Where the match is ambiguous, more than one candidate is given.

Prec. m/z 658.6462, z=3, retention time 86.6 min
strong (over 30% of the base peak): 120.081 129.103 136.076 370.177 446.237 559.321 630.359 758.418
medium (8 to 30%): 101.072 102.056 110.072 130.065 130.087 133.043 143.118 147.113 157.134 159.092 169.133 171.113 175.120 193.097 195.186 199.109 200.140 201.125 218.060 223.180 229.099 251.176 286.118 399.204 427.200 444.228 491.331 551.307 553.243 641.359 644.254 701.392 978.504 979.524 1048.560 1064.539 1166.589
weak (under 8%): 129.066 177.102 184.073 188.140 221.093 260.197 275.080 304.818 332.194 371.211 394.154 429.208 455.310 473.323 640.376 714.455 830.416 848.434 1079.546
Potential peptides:
  C(+57.02)LLGC(+57.02)GFSTGYGAAINNAK (99%)
Mods: carbamidomethylation on C1 and carbamidomethylation on C5
Mass error: +1.6 ppm
Matched intensity: 57%
Protein match: All-trans-retinol dehydrogenase [NAD(+)] ADH4 (ADH4, P08319)
Location: 176-194
Observed mass: 1972.917 Da
Residues the ladder does not order: C1-G4, C5-F7, G10-Y11, N17-A18
Peak identities: 101.072 is internal-GA-CO; 120.081 is imm. F; 129.066 is internal-GA; 129.103 is y_1-H2O; 130.087 is y_1-NH3; 133.043 is a_1; 136.076 is imm. Y; 143.118 is internal-LG-CO; 147.113 is y_1; 171.113 is internal-LG; 193.097 is internal-GY-CO; 200.140 is y_2-H2O; 201.125 is y_2-NH3; 218.060 is internal-GC(+57.02); 221.093 is internal-GY; 275.080 is internal-GC(+57.02)G; 332.194 is y_3; 429.208 is y_4-NH3; 444.228 is b_4; 446.237 is y_4; 559.321 is y_5; 630.359 is y_6; 701.392 is y_7; 758.418 is y_8; 978.504 is y_10; 1079.546 is y_11; 1166.589 is y_12

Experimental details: Source species: Homo sapiens. Ions fragmented via HCD.